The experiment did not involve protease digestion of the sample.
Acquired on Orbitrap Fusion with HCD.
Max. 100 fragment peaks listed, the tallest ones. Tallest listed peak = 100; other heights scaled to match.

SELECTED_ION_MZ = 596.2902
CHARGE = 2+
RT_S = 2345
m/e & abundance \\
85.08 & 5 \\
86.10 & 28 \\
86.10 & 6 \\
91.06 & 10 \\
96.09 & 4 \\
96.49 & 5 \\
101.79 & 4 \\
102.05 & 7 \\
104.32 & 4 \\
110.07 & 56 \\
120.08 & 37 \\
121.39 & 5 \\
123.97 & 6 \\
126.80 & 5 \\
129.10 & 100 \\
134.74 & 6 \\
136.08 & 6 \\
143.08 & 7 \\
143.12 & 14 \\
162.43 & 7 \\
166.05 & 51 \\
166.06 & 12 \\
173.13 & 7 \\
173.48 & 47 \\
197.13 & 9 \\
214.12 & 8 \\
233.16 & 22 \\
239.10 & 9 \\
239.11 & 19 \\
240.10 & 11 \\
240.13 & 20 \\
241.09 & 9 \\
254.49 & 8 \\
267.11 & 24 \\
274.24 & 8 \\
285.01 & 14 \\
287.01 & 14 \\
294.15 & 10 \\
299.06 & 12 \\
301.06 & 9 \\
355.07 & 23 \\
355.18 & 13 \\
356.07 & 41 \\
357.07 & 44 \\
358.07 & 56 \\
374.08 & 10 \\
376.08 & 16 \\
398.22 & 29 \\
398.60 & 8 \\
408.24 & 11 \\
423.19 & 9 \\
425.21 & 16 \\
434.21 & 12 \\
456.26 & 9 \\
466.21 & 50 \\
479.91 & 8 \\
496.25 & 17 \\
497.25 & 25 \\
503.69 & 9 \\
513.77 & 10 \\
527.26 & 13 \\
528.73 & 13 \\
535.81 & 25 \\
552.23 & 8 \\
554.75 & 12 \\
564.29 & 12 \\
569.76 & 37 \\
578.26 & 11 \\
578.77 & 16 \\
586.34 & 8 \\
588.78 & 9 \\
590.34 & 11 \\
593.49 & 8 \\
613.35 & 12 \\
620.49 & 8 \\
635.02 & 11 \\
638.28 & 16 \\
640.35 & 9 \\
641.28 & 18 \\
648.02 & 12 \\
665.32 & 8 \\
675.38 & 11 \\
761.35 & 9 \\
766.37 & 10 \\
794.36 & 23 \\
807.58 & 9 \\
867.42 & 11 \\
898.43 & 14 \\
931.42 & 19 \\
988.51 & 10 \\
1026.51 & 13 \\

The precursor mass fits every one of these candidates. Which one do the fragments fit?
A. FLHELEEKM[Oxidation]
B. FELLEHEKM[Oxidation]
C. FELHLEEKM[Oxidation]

A (FLHELEEKM[Oxidation]). For the b and y ions, the match counts are 14 for A, 6 for B and 10 for C.

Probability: 99%
Marked peaks: 86.10 = Imm-L/I, 102.05 = Imm-E, 110.07 = Imm-H, 120.08 = Imm-F, 166.05 = y1+, 233.16 = a2+, 294.15 = y2+, 398.22 = b3+, 423.19 = y3+, 434.21 = y7-CH4SO++, 466.21 = y7++, 513.77 = b8++, 527.26 = b4+, 552.23 = y4+, 564.29 = parent-CH4SO++, 640.35 = b5+, 665.32 = y5+, 794.36 = y6+, 867.42 = y7-CH4SO+, 898.43 = b7+, 931.42 = y7+, 1026.51 = b8+